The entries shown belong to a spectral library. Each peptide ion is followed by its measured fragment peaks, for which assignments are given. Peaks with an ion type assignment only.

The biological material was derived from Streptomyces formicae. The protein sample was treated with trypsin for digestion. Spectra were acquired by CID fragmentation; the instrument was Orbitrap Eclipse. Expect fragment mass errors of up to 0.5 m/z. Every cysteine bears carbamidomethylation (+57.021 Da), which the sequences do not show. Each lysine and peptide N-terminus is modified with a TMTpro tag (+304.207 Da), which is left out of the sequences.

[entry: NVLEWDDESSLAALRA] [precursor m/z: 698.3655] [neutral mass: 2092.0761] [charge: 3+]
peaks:
924.9[1.00] = b14 2+
868.4[0.87] = b13 2+
788.4[0.83] = y8 or y14 2+
760.5[0.73] = b4
832.4[0.46] = b12 2+
430.2[0.44] = y4
246.2[0.32] = y2
631.5[0.29] = b3
946.5[0.26] = b5
761.5[0.24] = b4 isotope
359.2[0.24] = y3
518.3[0.17] = b2
667.3[0.17] = y12 2+
653.3[0.16] = b8 2+
341.2[0.16] = y3-H2O
ID confidence: very high, 99%

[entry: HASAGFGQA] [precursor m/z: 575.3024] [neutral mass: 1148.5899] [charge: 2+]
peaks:
530.9[1.00] = b8 2+
566.3[0.29] = prec-H2O 2+
875.5[0.17] = b6
438.2[0.13] = b6 2+
466.8[0.11] = b7 2+
671.4[0.10] = b4
932.5[0.10] = b7
513.3[0.06] = b2
728.5[0.06] = b5
600.4[0.06] = b3
442.3[0.05] = b1
479.2[0.04] = y5
550.2[0.04] = y6
275.1[0.03] = y3
637.3[0.03] = y7
708.4[0.03] = y8
200.1[0.02] = y2-H2O
218.1[0.01] = y2
ID confidence: very high, 99%